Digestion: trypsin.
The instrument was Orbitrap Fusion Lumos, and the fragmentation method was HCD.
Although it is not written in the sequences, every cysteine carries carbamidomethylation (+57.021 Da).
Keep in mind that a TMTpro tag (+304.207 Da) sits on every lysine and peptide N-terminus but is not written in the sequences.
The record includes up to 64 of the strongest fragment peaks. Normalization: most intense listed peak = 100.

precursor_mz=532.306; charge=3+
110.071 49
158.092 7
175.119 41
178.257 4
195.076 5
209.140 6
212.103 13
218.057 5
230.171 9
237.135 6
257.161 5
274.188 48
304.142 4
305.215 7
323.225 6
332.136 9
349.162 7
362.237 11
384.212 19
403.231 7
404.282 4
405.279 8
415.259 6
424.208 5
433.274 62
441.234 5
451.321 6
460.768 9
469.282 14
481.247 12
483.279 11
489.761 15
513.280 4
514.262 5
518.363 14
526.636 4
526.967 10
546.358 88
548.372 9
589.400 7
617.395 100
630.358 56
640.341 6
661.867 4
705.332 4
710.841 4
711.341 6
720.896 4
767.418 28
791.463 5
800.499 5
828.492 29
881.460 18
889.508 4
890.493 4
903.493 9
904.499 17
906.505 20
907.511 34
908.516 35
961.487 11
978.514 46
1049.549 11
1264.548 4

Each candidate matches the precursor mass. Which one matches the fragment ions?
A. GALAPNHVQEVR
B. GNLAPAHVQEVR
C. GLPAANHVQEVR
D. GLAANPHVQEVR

A - GALAPNHVQEVR. Matched b and y ions stand at 17 for A, 9 for B, 11 for C and 14 for D.

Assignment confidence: 99%
Peak labels: 175.119 is y1, 274.188 is y2, 403.231 is y3, 630.358 is y5, 767.418 is y6, 384.212 is y6++, 881.460 is y7, 441.234 is y7++, 978.514 is y8, 489.761 is y8++, 1049.549 is y9, 362.237 is b1, 433.274 is b2, 546.358 is b3, 617.395 is b4, 828.492 is b6, 483.279 is b7++, 158.092 is y1-NH3, 257.161 is y2-NH3, 513.280 is y4-H2O, 514.262 is y4-NH3, 961.487 is y8-NH3, 481.247 is y8-NH3++, 415.259 is b2-H2O, 405.279 is a2, 518.363 is a3, 589.400 is a4, 800.499 is a6, 209.140 is int HV-CO, 212.103 is int PN, 237.135 is int HV, 349.162 is int PNH, 705.332 is int PNHVQE, 110.071 is Imm-H, 305.215 is tag ion